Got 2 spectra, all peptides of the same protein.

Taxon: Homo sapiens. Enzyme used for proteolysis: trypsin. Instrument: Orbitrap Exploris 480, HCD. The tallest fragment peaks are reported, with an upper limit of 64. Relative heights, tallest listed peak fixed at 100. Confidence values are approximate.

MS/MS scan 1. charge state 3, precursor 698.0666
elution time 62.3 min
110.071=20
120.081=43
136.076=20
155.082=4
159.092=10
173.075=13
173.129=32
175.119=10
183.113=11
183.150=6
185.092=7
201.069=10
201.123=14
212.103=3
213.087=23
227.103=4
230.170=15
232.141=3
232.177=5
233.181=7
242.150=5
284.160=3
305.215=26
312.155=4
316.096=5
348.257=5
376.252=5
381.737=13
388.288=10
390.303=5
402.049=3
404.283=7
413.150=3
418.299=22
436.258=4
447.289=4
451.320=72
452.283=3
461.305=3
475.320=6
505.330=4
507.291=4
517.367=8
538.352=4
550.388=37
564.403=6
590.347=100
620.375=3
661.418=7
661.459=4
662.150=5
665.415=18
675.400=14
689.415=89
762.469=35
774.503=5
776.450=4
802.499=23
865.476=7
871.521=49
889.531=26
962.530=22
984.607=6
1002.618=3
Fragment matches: 173.075 -> internal PC-CO; 173.129 -> internal IS-CO; 183.113 -> internal IS-H2O; 185.092 -> internal PD-CO; 201.069 -> internal PC; 201.123 -> internal IS; 213.087 -> internal PD; 242.150 -> internal IQ; 305.215 -> whole tag; 312.155 -> internal PDV; 316.096 -> internal CPD; 381.737 -> y4++; 390.303 -> a1; 413.150 -> internal PCPD; 418.299 -> b1; 451.320 -> y1; 475.320 -> b2; 550.388 -> y2; 590.347 -> b3; 661.418 -> a4; 665.415 -> y3; 689.415 -> b4; 762.469 -> y4; 774.503 -> a5; 802.499 -> b5; 865.476 -> y5; 871.521 -> b6-H2O; 889.531 -> b6; 962.530 -> y6; 984.607 -> b7-H2O; 1002.618 -> b7
Peptide call: (+304.21)-LGDVISIQPCPDVK(+304.21)
Match probability: 0.99

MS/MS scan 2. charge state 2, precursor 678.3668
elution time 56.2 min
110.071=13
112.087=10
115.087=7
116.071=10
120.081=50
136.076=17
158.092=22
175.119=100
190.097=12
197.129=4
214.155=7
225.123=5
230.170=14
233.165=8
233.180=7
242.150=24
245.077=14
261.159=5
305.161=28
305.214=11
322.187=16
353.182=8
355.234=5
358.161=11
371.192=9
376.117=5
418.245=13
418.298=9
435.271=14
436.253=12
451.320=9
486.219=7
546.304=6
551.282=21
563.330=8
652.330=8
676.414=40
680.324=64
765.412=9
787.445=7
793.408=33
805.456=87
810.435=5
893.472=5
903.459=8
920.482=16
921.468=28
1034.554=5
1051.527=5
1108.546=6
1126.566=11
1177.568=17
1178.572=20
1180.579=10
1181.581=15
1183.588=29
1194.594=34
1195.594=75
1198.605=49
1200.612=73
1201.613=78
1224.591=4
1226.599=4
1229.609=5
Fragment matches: 112.087 -> imm(R-NH3); 120.081 -> imm(F); 158.092 -> y1-NH3; 175.119 -> y1; 214.155 -> internal LQ-CO; 233.165 -> internal LF-CO; 242.150 -> internal LQ; 245.077 -> internal DE; 261.159 -> internal LF; 305.161 -> y2-NH3; 305.214 -> whole tag; 322.187 -> y2; 353.182 -> internal ELQ-H2O; 355.234 -> internal LQL; 358.161 -> internal DEL; 371.192 -> internal ELQ; 418.245 -> y3-NH3; 435.271 -> y3; 436.253 -> b1; 486.219 -> internal DELQ; 546.304 -> y4-NH3; 551.282 -> b2; 563.330 -> y4; 652.330 -> a3; 676.414 -> y5; 680.324 -> b3; 765.412 -> a4; 787.445 -> y6-H2O; 793.408 -> b4; 805.456 -> y6; 893.472 -> a5; 903.459 -> b5-H2O; 920.482 -> y7; 921.468 -> b5; 1034.554 -> b6
Peptide call: (+304.21)-MDELQLFR
Match probability: 0.99

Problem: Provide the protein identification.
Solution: Transitional endoplasmic reticulum ATPase (VCP, P55072).

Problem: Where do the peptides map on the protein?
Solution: MDELQLFR (46-53), LGDVISIQPCPDVK (96-109).

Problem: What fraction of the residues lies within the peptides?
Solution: 3%, that is 22 of 806 residues.